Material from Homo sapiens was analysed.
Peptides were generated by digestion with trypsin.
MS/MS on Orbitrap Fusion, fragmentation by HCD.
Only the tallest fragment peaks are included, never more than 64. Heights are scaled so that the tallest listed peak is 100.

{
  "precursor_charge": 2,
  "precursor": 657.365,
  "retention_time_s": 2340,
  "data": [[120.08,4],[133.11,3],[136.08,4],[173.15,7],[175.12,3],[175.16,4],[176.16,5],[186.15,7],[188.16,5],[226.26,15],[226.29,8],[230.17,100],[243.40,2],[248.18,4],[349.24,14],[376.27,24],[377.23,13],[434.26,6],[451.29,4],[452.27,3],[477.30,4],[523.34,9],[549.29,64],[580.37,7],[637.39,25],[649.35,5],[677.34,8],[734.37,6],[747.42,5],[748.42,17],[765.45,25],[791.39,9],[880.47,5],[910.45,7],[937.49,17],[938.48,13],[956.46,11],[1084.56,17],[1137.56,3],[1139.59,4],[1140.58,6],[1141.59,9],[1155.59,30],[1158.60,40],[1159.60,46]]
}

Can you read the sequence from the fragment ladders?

The precursor m/z of 657.365 at charge 2+ translates to a neutral mass of 1312.715 Da.

y ions read from the C-terminal end; the starting point is water plus a proton (19.018):
y1 376.27: +357.25 = K(+229.16)
y2 523.34: +147.07 = F
y3 580.37: +57.03 = G
y4 637.39: +57.02 = G
y5 765.45: +128.06 = Q
y6 880.47: +115.02 = D
y7 937.49: +57.02 = G
Interval from the last y ion to the full peptide (MH+): 376.23 = F with the terminal +229.16

The b series is read from the N-terminus and starts from a proton (1.007):
b1 377.23: +376.22 = F with the terminal +229.16
b2 434.26: +57.03 = G
b3 549.29: +115.03 = D
b4 677.34: +128.05 = Q
b5 734.37: +57.03 = G
b6 791.39: +57.02 = G
What is left from the last b ion to MH+ less water: 504.32 = perhaps F + K(+229.16) (order unknown)

For the matched peptide, [TMT6plex]-FGDQGGFK[TMT6plex], the calculated mass is 1312.718 Da.

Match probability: 99%
Identified fragments:
immonium F 120.08
whole tag 230.17
a1 349.24
y1 376.27
b1 377.23
b2 434.26
y2 523.34
b3 549.29
y3 580.37
y4 637.39
a4 649.35
b4 677.34
b5 734.37
y5-NH3 748.42
y5 765.45
b6 791.39
y6 880.47
y7 937.49